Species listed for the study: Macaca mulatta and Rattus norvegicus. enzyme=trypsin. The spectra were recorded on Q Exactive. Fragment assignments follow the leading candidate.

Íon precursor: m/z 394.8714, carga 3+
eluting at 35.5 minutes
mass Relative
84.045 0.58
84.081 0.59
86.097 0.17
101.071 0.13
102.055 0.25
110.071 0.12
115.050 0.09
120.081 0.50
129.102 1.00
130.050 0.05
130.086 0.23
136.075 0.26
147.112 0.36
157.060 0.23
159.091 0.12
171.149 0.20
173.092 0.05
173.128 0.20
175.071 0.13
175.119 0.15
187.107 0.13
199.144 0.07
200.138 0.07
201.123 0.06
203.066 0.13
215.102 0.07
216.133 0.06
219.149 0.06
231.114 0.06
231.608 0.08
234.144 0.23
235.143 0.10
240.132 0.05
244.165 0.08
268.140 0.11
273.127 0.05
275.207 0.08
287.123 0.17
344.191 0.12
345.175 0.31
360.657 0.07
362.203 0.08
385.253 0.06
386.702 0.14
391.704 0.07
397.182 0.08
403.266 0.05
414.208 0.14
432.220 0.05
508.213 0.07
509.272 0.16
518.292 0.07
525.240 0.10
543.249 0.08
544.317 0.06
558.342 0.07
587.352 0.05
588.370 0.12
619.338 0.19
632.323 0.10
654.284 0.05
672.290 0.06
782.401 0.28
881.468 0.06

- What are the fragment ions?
  imm. Q-NH3 = 84.05, imm. K-NH3 = 84.08, imm. Q = 101.07, y1-H2O = 129.10, y1-NH3 = 130.09, imm. Y = 136.08, y1 = 147.11, a2 = 175.07, b2 = 203.07, y2 = 275.21, y3-H2O = 385.25, y6 2+ = 391.70, y3 = 403.27, y4 = 518.29, y5 = 619.34, y6 = 782.40, y7 = 881.47

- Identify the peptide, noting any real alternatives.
  SDVVYTDQKK, probability 99%
Another precursor seems to contribute: EREQEFQSK (3+, m/z 394.19): y2 = 234.14, y3 = 362.20, y4 = 509.27, b4 = 543.25, b5 = 672.29